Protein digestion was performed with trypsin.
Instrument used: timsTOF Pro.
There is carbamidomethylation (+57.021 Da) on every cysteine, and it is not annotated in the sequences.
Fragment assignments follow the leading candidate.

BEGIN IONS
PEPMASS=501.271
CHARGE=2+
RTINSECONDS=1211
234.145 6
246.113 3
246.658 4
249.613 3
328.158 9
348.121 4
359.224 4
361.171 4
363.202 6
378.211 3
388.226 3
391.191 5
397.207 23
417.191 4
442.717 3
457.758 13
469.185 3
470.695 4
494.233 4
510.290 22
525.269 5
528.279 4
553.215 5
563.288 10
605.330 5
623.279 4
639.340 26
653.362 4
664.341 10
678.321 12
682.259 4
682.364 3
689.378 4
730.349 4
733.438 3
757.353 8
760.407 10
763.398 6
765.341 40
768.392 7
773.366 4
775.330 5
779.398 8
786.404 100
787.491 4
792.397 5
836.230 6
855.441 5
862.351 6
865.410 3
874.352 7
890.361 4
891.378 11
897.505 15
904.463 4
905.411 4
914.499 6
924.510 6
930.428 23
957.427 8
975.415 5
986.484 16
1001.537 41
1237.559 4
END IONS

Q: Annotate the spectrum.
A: y2 = 234.145, y3 = 397.207, y4 = 510.290, y5 = 639.340, y6 = 786.404, y7 = 914.499, y7^2 = 457.758, b3 = 363.202, b5 = 605.330, b6 = 768.392, b7 = 855.441, prec = 1001.537

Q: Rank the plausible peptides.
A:
1) SKFELYSK (prob. 99%)

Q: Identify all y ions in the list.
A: y2, y3, y4, y5, y6 and y7.

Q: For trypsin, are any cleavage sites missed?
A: Number missed: 1, directly after K2.

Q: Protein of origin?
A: Zinc metallopeptidase (BKM63_04145, A0A1J7CUV5), residues 25 to 32; number of other genes with the same peptide: 1.